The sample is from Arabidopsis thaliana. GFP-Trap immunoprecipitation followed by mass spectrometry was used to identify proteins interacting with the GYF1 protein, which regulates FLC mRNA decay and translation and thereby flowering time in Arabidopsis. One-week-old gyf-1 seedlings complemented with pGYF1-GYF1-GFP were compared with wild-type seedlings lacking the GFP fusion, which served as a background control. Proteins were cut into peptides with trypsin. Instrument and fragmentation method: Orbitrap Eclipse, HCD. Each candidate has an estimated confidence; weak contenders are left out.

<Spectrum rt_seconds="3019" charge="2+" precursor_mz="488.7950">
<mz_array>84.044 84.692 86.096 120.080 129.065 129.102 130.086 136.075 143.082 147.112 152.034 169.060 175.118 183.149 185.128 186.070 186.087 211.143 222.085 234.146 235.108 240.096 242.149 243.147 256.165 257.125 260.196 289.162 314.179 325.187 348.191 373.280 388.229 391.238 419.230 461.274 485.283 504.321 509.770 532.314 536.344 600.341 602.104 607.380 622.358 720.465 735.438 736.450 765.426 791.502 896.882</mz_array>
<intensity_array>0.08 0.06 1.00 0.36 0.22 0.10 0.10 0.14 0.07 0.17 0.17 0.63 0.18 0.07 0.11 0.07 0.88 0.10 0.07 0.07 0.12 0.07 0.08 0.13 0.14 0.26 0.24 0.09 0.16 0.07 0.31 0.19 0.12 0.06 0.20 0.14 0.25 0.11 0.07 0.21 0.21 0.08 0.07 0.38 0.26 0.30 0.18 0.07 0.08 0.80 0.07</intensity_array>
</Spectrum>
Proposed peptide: GQALAYLLK
Confidence: very strong, 99%
Modifications: none
Theoretical neutral mass: 975.5753 Da
Precursor error: +0.1 ppm
Explained intensity: 65%
Bond coverage: 7 of 8
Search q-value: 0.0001
Neutral mass: 975.575 Da
Explained peaks: 147.112 is y1 | 260.196 is y2 | 373.280 is y3 | 536.344 is y4 | 607.380 is y5 | 720.465 is y6 | 791.502 is y7 | 186.087 is b2 | 257.125 is b3 | 129.102 is y1-H2O | 130.086 is y1-NH3 | 169.060 is b2-NH3 | 240.096 is b3-NH3 | 185.128 is int. AL | 235.108 is int. AY | 256.165 is int. ALA | 348.191 is int. LAY | 419.230 is int. ALAY | 461.274 is int. LAYL | 84.044 is imm(Q-NH3) | 86.096 is imm(L/I) | 136.075 is imm(Y)